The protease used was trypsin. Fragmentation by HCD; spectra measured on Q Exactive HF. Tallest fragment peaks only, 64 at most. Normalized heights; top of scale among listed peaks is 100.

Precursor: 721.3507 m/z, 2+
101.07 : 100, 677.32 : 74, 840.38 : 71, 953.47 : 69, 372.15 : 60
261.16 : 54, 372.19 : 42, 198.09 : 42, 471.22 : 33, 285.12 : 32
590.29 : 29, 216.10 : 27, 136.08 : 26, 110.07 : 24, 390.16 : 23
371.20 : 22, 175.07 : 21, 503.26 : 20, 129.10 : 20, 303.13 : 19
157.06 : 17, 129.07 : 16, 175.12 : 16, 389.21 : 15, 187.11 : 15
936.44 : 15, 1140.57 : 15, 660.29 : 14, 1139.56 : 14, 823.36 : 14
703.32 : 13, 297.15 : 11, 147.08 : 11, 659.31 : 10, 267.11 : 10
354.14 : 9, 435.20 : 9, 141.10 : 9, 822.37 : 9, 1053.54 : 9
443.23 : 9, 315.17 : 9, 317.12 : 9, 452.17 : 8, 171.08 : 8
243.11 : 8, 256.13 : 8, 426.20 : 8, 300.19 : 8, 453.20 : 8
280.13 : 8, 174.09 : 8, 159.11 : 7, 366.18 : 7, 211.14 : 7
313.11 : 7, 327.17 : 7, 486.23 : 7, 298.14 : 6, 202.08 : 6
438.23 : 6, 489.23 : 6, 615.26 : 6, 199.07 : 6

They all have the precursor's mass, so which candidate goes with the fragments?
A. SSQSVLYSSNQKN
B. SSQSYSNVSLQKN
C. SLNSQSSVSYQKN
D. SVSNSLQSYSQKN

Candidate A: SSQSVLYSSNQKN. The number of matched b and y ions is 12 for A, 6 for B, 3 for C and 3 for D.

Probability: 0.99
Annotated peaks: 101.07 -> immonium Q, 136.08 -> immonium Y, 147.08 -> a2, 157.06 -> b2-H2O, 159.11 -> internal SV-CO, 174.09 -> internal SN-CO, 175.07 -> b2, 187.11 -> internal SV, 198.09 -> internal SQ-H2O, 202.08 -> internal SN, 216.10 -> internal SQ, 243.11 -> internal NQ, 261.16 -> y2, 285.12 -> b3-H2O, 297.15 -> internal QSV-H2O, 300.19 -> internal SVL, 303.13 -> b3, 315.17 -> internal QSV, 371.20 -> y3-H2O, 372.15 -> b4-H2O, 372.19 -> y3-NH3, 389.21 -> y3, 390.16 -> b4, 452.17 -> internal YSSN, 471.22 -> b5-H2O, 486.23 -> y4-NH3, 489.23 -> b5, 503.26 -> y4, 590.29 -> y5, 659.31 -> y6-H2O, 660.29 -> y6-NH3, 677.32 -> y6, 822.37 -> y7-H2O, 823.36 -> y7-NH3, 840.38 -> y7, 936.44 -> y8-NH3, 953.47 -> y8, 1139.56 -> y10, 1140.57 -> y10 isotope